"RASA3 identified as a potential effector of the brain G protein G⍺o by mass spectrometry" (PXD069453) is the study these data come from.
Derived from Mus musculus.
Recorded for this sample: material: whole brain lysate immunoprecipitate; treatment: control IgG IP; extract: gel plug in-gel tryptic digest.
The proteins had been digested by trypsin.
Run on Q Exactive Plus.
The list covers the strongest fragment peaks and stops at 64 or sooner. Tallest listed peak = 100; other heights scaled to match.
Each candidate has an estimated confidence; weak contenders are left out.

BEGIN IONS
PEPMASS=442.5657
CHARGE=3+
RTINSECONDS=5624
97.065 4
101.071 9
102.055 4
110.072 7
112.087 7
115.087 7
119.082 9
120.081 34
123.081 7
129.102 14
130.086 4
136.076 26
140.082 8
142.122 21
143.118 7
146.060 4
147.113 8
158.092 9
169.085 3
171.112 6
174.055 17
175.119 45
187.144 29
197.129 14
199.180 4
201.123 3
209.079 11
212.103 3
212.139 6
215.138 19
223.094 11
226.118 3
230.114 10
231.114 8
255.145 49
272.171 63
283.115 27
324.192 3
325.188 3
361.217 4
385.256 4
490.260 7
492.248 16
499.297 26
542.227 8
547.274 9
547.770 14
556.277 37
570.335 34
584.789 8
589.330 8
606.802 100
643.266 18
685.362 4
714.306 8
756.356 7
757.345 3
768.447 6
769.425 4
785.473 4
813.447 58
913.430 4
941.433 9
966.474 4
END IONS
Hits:
#1 ITQYLDAGGIPR + a sodium ion in place of a proton (+21.982 Da) (site open) [90%]
Protein match: Calcium/calmodulin-dependent protein kinase type II subunit alpha (Camk2a, P11798) | Protein positions: 434-445
Fragment annotation: y1 (175.119); y2 (272.171); y3 (385.256); y5 (499.297); y6 (570.335); y9^2 (492.248); y10^2 (556.277); y11^2 (606.802); b2 (215.138); b6 (756.356); b9 (941.433); y1-NH3 (158.092); y2-NH3 (255.145); y9-NH3 (966.474); y10-H2O^2 (547.274); y10-NH3^2 (547.770); b2-H2O (197.129); b3-H2O (325.188); a2 (187.144); int(GI-CO) (143.118); int(GI) (171.112); int(TQ-H2O) (212.103); int(TQ) (230.114); immonium Q (101.071); immonium R-NH3 (112.087); immonium Y (136.076)